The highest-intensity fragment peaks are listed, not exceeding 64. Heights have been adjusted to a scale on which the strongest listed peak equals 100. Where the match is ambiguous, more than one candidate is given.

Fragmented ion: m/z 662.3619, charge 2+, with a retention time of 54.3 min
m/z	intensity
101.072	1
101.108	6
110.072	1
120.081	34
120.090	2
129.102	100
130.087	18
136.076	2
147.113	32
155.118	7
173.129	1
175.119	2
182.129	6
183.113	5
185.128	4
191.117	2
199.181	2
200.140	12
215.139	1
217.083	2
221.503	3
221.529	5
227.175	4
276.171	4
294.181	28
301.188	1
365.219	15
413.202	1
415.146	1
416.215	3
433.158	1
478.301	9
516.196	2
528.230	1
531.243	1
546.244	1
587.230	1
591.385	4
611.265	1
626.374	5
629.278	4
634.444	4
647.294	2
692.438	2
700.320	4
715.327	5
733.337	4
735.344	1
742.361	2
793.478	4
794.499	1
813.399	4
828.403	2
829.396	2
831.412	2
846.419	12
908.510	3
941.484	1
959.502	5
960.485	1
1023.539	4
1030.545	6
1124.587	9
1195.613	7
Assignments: [(147.113, "y1"), (294.181, "y2"), (365.219, "y3"), (478.301, "y4"), (591.385, "y5"), (692.438, "y6"), (793.478, "y7"), (908.510, "y8"), (1023.539, "y9"), (1124.587, "y10"), (1195.613, "y11"), (200.140, "b2"), (301.188, "b3"), (416.215, "b4"), (531.243, "b5"), (733.337, "b7"), (846.419, "b8"), (959.502, "b9"), (1030.545, "b10"), (129.102, "y1-H2O"), (130.087, "y1-NH3"), (276.171, "y2-H2O"), (182.129, "b2-H2O"), (183.113, "b2-NH3"), (715.327, "b7-H2O"), (828.403, "b8-H2O"), (829.396, "b8-NH3"), (941.484, "b9-H2O"), (101.108, "a1"), (185.128, "int(LA)"), (199.181, "int(LL-CO)"), (215.139, "int(TL)"), (217.083, "int(TD)"), (227.175, "int(LL)"), (433.158, "int(TDDT)"), (120.081, "immonium F")]
Ranked matches:
1) KATDDTTLLAFK 99%
Molecular formula: C59H98N14O20 | Precursor mass error: +0.8 ppm | Matched intensity: 85% | Bond coverage: 11 of 11 | From protein: Unconventional myosin-VIIb (MYO7B, Q6PIF6) | Species: Homo sapiens | Neutral mass: 1322.709 Da | Stretches of unproven order: none

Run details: The sample under study is from Homo sapiens. Conditions of this sample: material: colon tissue; method: LC-MS/MS, Q Exactive HF. Digested with trypsin. The spectra were recorded with HCD fragmentation.